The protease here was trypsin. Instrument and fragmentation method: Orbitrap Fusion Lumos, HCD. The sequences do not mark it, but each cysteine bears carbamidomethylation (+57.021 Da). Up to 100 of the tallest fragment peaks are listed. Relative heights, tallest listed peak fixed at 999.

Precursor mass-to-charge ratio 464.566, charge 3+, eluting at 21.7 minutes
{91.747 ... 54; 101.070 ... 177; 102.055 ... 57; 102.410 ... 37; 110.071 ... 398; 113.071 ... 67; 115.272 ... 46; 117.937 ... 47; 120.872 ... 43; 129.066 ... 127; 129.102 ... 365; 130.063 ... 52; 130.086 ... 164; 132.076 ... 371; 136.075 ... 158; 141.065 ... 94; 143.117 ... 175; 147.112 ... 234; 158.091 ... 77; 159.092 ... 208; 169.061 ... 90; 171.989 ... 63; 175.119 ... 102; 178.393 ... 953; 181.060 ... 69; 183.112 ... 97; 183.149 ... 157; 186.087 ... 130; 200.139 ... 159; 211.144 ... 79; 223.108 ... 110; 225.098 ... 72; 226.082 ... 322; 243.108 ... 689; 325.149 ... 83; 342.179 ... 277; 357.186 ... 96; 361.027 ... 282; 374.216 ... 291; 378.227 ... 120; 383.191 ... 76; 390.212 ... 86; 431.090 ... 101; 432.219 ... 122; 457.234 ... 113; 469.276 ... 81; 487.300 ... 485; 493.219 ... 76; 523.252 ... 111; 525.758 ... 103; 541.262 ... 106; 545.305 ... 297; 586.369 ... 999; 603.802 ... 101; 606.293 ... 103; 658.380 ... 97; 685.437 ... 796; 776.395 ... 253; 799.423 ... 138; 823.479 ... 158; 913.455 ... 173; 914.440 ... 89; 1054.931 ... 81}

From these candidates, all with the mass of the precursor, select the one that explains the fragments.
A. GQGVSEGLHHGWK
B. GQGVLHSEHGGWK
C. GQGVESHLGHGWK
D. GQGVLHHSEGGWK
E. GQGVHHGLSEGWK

Select E (GQGVHHGLSEGWK). Matched b and y ions stand at 7 for A, 7 for B, 7 for C, 7 for D and 11 for E.

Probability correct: 99%
Fragment matches: 101.070 = imm. Q | 102.055 = imm. E | 110.071 = imm. H | 129.102 = y1-H2O | 130.086 = y1-NH3 | 147.112 = y1 | 158.091 = a2 | 159.092 = imm. W | 169.061 = b2-NH3 | 186.087 = b2 | 225.098 = b3-H2O | 226.082 = b3-NH3 | 243.108 = b3 | 325.149 = b4-NH3 | 342.179 = b4 | 390.212 = y3 | 457.234 = y8++ | 493.219 = b10-NH3++ | 525.758 = y9++ | 603.802 = y11++ | 606.293 = y5 | 776.395 = y7 | 913.455 = y8